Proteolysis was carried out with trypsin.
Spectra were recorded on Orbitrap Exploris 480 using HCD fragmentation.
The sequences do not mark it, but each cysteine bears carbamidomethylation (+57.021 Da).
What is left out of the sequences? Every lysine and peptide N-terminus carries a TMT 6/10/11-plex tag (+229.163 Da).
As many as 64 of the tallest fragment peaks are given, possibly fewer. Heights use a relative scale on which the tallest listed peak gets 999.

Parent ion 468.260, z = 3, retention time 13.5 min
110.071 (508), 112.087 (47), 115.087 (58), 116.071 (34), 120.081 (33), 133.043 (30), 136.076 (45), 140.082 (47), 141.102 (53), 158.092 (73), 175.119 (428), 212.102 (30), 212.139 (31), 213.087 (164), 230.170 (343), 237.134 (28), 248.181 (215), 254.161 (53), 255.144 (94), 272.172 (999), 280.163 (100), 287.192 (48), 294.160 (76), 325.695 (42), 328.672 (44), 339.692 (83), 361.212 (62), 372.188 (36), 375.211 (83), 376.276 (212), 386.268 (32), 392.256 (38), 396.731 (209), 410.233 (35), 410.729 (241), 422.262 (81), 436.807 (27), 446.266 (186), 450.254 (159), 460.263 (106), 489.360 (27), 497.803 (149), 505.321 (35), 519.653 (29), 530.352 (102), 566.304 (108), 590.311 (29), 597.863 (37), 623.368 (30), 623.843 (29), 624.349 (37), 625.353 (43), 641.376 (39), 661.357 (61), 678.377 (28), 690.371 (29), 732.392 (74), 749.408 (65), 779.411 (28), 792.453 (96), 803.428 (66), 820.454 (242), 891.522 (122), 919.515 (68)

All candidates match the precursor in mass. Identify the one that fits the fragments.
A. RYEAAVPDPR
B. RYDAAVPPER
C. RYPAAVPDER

Final answer: A, RYEAAVPDPR. b and y ions matched in the spectrum: 12 for A, 2 for B and 2 for C.

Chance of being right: 99%
Peak annotations:
y1	175.119
y2	272.172
b1	386.268
b3	678.377
b3^2+	339.692
b4	749.408
b4^2+	375.211
b5	820.454
b5^2+	410.729
b6	919.515
b6^2+	460.263
b8^2+	566.304
y1-NH3	158.092
y2-H2O	254.161
y2-NH3	255.144
b3-NH3	661.357
b4-NH3	732.392
b5-NH3	803.428
a5	792.453
a6	891.522
PD internal	213.087
R-NH3 immonium	112.087
Y immonium	136.076
cleaved tag	230.170